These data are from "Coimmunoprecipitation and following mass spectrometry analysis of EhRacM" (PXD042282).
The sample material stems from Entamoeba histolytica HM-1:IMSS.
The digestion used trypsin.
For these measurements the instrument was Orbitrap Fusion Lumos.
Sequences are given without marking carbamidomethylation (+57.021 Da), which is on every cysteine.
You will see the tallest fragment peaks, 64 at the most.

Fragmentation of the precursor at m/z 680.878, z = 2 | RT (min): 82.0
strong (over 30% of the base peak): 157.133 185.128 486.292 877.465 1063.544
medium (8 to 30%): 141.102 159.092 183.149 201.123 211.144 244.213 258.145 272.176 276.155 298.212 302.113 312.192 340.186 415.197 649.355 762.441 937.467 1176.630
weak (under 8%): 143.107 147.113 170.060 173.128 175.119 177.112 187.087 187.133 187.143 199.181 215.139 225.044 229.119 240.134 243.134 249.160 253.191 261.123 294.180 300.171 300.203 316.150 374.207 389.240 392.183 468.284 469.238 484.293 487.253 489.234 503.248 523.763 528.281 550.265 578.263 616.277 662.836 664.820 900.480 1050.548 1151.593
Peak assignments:
- y1, 147.113
- y2, 276.155
- y3, 389.240
- y4, 486.292
- y5, 649.355
- y6, 762.441
- y7, 877.465
- y8, 1063.544
- y9, 1176.630
- b2, 185.128
- b3, 298.212
- b4, 484.293
- y2-H2O, 258.145
- y4-H2O, 468.284
- y8-NH3(2+), 523.763
- a2, 157.133
- int. PI-CO, 183.149
- int. DL-CO, 201.123
- int. PI, 211.144
- int. IE-CO, 215.139
- int. DL, 229.119
- int. IE, 243.134
- int. YP, 261.123
- int. IW-CO, 272.176
- int. IW, 300.171
- int. WD, 302.113
- int. PIE, 340.186
- int. LYP, 374.207
- int. DLY, 392.183
- int. IWD, 415.197
- int. DLYP, 489.234
- int. YPIE, 503.248
- int. LIWD, 528.281
- int. WDLY, 578.263
- Imm-W, 159.092
Match: ALIWDLYPIEK (99%)
Elemental formula: C67H101N13O17
Calculated monoisotopic mass: 1359.7438 Da
Share of listed intensity explained: 79%
Order not fixed by the main ion series: A1-L2